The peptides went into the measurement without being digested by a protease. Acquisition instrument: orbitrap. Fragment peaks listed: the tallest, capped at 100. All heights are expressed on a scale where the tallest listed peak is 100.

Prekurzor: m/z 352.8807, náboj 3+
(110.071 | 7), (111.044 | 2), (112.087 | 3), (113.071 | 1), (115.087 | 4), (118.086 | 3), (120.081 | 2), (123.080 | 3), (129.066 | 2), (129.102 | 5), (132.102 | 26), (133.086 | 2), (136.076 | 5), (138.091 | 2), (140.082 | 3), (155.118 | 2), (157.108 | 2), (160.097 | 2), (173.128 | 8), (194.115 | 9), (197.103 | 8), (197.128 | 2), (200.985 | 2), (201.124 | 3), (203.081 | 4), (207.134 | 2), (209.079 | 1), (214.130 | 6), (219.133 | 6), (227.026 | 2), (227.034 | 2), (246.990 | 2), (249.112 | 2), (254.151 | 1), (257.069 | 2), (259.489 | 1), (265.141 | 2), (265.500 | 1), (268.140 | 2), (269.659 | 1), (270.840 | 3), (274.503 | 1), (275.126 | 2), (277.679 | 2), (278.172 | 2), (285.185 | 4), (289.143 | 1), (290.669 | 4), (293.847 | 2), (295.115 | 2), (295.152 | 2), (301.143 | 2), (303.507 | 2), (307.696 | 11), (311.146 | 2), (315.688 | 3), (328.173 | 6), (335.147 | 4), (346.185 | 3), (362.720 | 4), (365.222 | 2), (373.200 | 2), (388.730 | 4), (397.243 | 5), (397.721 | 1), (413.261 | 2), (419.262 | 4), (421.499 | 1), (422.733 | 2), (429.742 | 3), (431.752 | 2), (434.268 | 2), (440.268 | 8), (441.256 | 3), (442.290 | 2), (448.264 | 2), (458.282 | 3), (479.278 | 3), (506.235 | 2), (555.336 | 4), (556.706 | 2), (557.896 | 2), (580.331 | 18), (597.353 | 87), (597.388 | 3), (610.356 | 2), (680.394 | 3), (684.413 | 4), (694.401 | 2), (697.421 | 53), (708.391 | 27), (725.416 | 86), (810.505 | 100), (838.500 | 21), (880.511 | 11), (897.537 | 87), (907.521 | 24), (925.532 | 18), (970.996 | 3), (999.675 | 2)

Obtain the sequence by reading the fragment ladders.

Given a precursor m/z of 352.8807 and a charge of 3+, the neutral mass equals 1055.620 Da.

The b series goes from the N-terminus, and its starting value is a proton (1.007):
b2 214.130: +213.123 = a gap that may be G + R, or N + V (this step gives no order)
b3 328.173: +114.043 = N
b4 441.256: +113.083 = L/I
b5 597.353: +156.097 = R
b6 725.416: +128.063 = Q
b7 838.500: +113.084 = L/I
b8 925.532: +87.032 = S
(MH+ - H2O) less the final b ion: 113.08 = L/I

What the steps support is <gap 213.123>NLRQLSL; they leave the rest open. Each L may be isoleucine.

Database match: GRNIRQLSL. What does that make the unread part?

The gap of 213.123 is GR, calculated 213.123.
Peptide mass: 1055.620 Da (calculated).

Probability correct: 0.99
Annotated peaks: {"immonium R-NH3": 112.087, "y1": 132.102, "b2-NH3": 197.103, "y2-H2O": 201.124, "b2": 214.130, "y2": 219.133, "b5-NH3++": 290.669, "b3-NH3": 311.146, "b3": 328.173, "a4": 413.261, "b4": 441.256, "b5-NH3": 580.331, "b5": 597.353, "a6": 697.421, "b6-NH3": 708.391, "b6": 725.416, "a7": 810.505, "b7": 838.500, "a8": 897.537, "b8-H2O": 907.521, "b8": 925.532}